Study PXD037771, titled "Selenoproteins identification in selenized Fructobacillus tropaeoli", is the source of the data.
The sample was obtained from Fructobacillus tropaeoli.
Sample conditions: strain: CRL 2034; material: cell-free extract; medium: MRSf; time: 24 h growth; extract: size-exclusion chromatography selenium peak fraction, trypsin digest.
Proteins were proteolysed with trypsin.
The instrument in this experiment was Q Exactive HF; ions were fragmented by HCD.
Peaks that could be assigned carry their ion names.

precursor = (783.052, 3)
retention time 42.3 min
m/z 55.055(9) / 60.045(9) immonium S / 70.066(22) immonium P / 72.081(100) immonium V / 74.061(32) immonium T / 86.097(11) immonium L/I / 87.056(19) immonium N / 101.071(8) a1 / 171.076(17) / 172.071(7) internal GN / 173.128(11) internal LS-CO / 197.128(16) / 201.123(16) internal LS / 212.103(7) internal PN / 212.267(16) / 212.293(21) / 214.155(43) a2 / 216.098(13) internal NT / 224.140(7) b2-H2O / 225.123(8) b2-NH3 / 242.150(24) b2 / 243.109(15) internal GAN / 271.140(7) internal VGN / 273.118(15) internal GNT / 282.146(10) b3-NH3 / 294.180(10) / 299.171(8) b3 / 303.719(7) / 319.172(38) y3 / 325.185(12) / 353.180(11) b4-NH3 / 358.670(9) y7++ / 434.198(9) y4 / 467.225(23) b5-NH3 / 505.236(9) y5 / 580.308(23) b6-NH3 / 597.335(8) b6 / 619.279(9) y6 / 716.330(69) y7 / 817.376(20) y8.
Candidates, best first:
1. QLGANLSTSVGNTSTVTPNADSGR, 90%
Molecular formula: C94H159N31O39
Matched intensity: 85%
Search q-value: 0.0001
Protein match: Autotransporter adhesin (Hia) (R53137_KAKDMLNK_00105, A0ABM9MMB5)
Location: 317-340
Taxon: Fructobacillus tropaeoli
Precursor neutral mass: 2346.134 Da